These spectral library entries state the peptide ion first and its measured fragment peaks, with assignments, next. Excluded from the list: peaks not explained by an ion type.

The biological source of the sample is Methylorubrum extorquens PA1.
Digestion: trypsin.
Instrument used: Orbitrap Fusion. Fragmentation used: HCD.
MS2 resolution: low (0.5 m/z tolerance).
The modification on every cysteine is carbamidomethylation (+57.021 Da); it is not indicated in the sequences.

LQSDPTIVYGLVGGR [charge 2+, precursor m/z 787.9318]
225.08 496 b2-NH3
242.10 999 b2
289.16 633 y3
301.07 266 a3
329.04 333 b3
388.19 607 y4
444.21 607 b4
501.25 559 y5
558.52 612 y6
625.38 363 b6-NH3
721.44 539 y7
755.53 256 b7
779.25 489 p-H2O²⁺
820.77 762 y8
933.71 407 y9
1131.78 858 y11
1132.73 368 y11 13C
1333.72 505 y13
Conf.: high, 99%

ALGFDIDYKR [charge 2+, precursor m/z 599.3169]
136.19 334 Imm-Y
157.09 773 a2
175.15 565 y1
185.17 597 b2
242.18 286 b3
285.31 151 y2-H2O
361.32 257 a4
466.25 495 y3
507.51 999 y8²⁺
563.96 637 y9²⁺
581.13 375 y4
694.41 166 y5
809.50 702 y6
1013.61 715 y8
Conf.: high, 99%

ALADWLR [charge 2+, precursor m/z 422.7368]
157.06 999 a2
159.09 93 Imm-W
175.05 162 y1
185.20 266 b2
288.14 47 y2
474.25 420 y3
475.32 70 y3 13C
589.40 205 y4
590.42 37 y4 13C
660.43 659 y5
661.31 164 y5 13C
Conf.: high, 99%

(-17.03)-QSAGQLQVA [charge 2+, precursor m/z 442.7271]
171.14 98 a2 or y2-H2O
189.20 518 y2
198.90 115 b2
242.13 468 a3
252.16 80 b3-H2O
270.10 232 b3
299.09 276 y3-H2O or a4
317.27 59 y3
327.08 570 b4
437.20 78 b5-H2O
455.09 999 b5
456.07 220 b5 13C
551.24 87 b6-NH3
568.28 680 b6
569.15 130 b6 13C
Conf.: high, 99%